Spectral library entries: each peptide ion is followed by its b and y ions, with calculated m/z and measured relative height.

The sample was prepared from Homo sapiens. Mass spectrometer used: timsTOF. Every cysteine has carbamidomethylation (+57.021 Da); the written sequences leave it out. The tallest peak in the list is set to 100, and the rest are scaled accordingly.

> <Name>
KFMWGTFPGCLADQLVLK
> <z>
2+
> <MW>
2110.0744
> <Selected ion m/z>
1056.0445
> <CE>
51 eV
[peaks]
- 600.408 (90.9) y5+
- 715.435 (100.0) y6+
- 751.360 (15.1) b6+
- 898.428 (77.3) b7+
- 1213.661 (97.0) y11+

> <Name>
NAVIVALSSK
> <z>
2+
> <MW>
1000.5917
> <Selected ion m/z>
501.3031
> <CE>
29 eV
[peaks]
- 285.156 (45.3) b3+
- 321.177 (37.0) y3+
- 434.261 (27.6) y4+
- 505.298 (100.0) y5+
- 604.366 (51.0) y6+
- 717.451 (63.5) y7+
- 816.519 (40.1) y8+
- 887.556 (33.9) y9+

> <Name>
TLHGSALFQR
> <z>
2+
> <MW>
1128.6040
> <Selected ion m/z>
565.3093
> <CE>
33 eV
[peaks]
- 352.198 (16.4) b3+
- 409.219 (6.1) b4+
- 450.246 (8.4) y3+
- 496.251 (8.6) b5+
- 563.330 (17.6) y4+
- 567.289 (17.6) b6+
- 634.367 (29.8) y5+
- 680.373 (4.6) b7+
- 721.399 (15.3) y6+
- 778.421 (100.0) y7+
- 827.441 (6.5) b8+
- 915.480 (24.1) y8+
- 955.500 (12.0) b9+
- 1028.564 (10.1) y9+